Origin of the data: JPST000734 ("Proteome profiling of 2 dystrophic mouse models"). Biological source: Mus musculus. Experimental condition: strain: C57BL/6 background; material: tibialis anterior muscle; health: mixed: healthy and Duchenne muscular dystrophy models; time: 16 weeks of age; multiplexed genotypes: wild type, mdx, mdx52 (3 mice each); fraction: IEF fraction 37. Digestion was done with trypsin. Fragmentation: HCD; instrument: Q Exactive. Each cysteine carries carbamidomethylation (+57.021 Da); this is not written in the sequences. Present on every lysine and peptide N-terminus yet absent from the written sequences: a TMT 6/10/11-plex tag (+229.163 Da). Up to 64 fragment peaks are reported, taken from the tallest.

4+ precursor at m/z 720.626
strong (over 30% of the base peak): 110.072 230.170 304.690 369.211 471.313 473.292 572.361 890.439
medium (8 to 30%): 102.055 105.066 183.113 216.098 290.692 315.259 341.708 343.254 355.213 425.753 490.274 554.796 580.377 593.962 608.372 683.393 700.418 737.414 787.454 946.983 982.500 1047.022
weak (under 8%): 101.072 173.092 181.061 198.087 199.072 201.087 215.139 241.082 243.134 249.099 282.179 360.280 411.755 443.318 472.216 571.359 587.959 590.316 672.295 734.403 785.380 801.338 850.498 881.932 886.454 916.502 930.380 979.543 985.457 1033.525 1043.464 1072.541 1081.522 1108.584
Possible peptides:
1) IQHELEEAEERADIAESQVN(-17.03)K, very weak, 35%
2) LQHELEEAEERADIAESQVN(-17.03)K, very weak, 35%
The I/L forms fit the peaks equally well.
Fragment annotation for the leading candidate: 473.29: y2, 572.36: y3, 700.42: y4, 787.45: y5, 916.50: y6, 886.45: y14 2+, 343.25: b1, 471.31: b2, 608.37: b3, 304.69: b3 2+, 737.41: b4, 369.21: b4 2+, 850.50: b5, 425.75: b5 2+, 979.54: b6, 490.27: b6 2+, 1108.58: b7, 554.80: b7 2+, 590.32: b8 2+, 890.44: b13 2+, 593.96: b13 3+, 946.98: b14 2+, 982.50: b15 2+, 1047.02: b16 2+, 683.39: y4-NH3, 881.93: b13-NH3 2+, 315.26: a1, 443.32: a2, 580.38: a3, 173.09: EA-CO internal, 198.09: SQ-H2O internal, 201.09: EA internal, 215.14: EL-CO internal, 216.10: SQ internal, 243.13: EL internal, 472.22: ERAD internal, 101.07: immonium Q, 102.06: immonium E, 110.07: immonium H, 230.17: cleaved tag